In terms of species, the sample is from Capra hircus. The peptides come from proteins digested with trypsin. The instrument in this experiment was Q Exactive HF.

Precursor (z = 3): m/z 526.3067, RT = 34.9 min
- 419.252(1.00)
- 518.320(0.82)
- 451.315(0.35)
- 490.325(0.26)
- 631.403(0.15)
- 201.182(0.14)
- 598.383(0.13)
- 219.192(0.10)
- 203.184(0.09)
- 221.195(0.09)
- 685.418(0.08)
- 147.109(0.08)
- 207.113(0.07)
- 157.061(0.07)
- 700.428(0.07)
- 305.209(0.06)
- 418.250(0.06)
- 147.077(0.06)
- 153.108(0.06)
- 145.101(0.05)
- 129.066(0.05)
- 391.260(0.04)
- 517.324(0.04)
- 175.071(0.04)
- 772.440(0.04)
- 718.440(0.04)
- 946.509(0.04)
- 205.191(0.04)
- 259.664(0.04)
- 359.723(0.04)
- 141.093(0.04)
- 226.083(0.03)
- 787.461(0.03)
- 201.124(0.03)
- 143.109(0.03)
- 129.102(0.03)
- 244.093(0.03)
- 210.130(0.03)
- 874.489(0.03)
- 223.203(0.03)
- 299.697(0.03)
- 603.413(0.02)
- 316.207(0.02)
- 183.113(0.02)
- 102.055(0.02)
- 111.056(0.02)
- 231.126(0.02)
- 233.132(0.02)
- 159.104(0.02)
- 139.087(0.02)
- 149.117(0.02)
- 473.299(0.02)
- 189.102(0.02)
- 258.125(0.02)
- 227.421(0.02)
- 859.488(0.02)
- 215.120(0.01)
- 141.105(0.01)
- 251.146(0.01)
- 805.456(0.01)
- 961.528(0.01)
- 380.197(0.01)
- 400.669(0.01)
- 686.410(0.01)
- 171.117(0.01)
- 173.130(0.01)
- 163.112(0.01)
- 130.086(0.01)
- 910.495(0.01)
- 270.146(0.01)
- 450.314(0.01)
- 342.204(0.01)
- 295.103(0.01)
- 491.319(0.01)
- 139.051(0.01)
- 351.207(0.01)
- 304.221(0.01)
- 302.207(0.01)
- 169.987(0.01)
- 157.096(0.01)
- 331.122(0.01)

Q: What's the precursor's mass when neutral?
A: Subtract 1.00728 from the m/z and multiply the result by 3: 1575.898 Da.

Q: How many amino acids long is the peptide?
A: Length: 9 residues.

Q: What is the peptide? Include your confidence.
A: (+304.21)-NVISSSSFK(+304.21) (very high, 99%)

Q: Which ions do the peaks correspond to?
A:
b1: 419.252
b2: 518.320
y1: 451.315
a2: 490.325
b3: 631.403
y2: 598.383
y3: 685.418
int. SS-H2O: 157.061
b4-H2O: 700.428
intact tag: 305.209
int. SS-CO: 147.077
a1: 391.260
int. SS: 175.071
y4: 772.440
b4: 718.440
y6: 946.509
b5-H2O: 787.461
int. IS: 201.124
b6-H2O: 874.489
y2++: 299.697
a3: 603.413
int. IS-H2O: 183.113
y5: 859.488
b5: 805.456
b7-H2O: 961.528

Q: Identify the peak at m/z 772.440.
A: Ion: y4. m/z: 772.440. Corresponds to the last 4 residues (SSFK), charge 1+.

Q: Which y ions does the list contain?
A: y1, y2, y3, y4, y5 and y6.

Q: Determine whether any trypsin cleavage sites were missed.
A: Missed sites: 0.

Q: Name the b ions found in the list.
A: b1, b2, b3, b4 and b5.